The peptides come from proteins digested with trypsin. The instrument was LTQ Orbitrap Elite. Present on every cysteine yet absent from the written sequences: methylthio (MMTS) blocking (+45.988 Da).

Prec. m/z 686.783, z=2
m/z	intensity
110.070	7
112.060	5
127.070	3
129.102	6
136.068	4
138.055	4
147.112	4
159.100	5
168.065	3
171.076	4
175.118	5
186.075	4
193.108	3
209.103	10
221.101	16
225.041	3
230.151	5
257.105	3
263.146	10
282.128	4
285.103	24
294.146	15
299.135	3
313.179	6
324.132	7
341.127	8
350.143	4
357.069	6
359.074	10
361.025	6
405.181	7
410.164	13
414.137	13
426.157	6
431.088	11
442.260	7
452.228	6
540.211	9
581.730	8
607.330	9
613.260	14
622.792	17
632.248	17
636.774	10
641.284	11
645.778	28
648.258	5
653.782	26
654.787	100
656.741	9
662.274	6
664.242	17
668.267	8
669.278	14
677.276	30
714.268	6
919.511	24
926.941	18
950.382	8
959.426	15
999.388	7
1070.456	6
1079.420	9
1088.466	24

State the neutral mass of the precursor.
By the relation M = (m/z − 1.00728) × 2, M is 1371.551 Da.

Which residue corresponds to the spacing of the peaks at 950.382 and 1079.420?
Observed difference: 129.038. Matching residue: glutamate (E). Residue mass: 129.043.

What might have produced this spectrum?
1. M(ox)HEANDHVEM(ox)K: very high

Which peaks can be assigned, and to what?
654.79 → prec-CH4SO++
285.10 → b2
1088.47 → y9
221.10 → b2-CH4SO
294.15 → y2
959.43 → y8
613.26 → y10++
414.14 → b3
540.21 → b9++
1079.42 → b9
950.38 → b8
405.18 → y3-H2O
110.07 → imm(H)
129.10 → y1-H2O
426.16 → b7++
1070.46 → y9-H2O
230.15 → y2-CH4SO
147.11 → y1
350.14 → b3-CH4SO
257.11 → a2

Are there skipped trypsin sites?
No, none.